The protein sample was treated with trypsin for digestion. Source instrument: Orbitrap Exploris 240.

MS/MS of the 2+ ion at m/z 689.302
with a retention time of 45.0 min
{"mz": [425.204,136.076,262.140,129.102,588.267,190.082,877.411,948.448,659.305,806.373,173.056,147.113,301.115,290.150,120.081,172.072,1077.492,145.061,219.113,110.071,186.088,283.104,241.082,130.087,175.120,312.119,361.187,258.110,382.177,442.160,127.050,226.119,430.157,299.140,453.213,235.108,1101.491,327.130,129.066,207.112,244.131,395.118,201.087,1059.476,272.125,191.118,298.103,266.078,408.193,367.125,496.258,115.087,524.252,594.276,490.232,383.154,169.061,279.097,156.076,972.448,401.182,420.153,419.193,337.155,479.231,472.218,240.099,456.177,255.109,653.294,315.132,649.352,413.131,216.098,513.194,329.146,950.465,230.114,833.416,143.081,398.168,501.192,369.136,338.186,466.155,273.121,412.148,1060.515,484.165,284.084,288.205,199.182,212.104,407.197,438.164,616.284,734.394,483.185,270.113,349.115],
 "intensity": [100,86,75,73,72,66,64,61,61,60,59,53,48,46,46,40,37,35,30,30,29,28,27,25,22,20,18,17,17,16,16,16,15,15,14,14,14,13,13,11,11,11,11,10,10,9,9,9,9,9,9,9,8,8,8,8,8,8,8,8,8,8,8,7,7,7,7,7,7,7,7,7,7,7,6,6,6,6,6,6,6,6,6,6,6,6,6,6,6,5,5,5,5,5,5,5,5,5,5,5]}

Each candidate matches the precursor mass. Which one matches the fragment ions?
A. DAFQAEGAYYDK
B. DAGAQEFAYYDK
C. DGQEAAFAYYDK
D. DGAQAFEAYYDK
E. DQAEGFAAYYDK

Choice C, DGQEAAFAYYDK. Number of matched b and y ions: 5 for A, 7 for B, 13 for C, 6 for D and 8 for E.

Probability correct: 0.99
Peak identities:
115.087,int(AA-CO)
120.081,imm F
129.102,y1-H2O
130.087,y1-NH3
136.076,imm Y
143.081,int(AA)
145.061,a2
147.113,y1
173.056,b2
186.088,int(GQ)
191.118,int(AF-CO)
201.087,int(EA)
207.112,int(AY-CO)
219.113,int(AF)
230.114,int(QE-CO)
235.108,int(AY)
240.099,int(QE-H2O)
244.131,y2-H2O
258.110,int(QE)
262.140,y2
272.125,int(EAA)
273.121,a3
279.097,int(YD)
283.104,b3-H2O
290.150,int(AAF)
301.115,b3
315.132,int(GQE)
329.146,int(QEA)
361.187,int(AAFA)
382.177,int(FAY)
407.197,y3-H2O
412.148,b4-H2O
413.131,b4-NH3
419.193,int(EAAF)
425.204,y3
430.157,b4
442.160,int(YYD)
453.213,int(AFAY)
483.185,b5-H2O
484.165,b5-NH3
501.192,b5
588.267,y4
594.276,y10-H2O++
659.305,y5
806.373,y6
877.411,y7
948.448,y8
1059.476,y9-H2O
1077.492,y9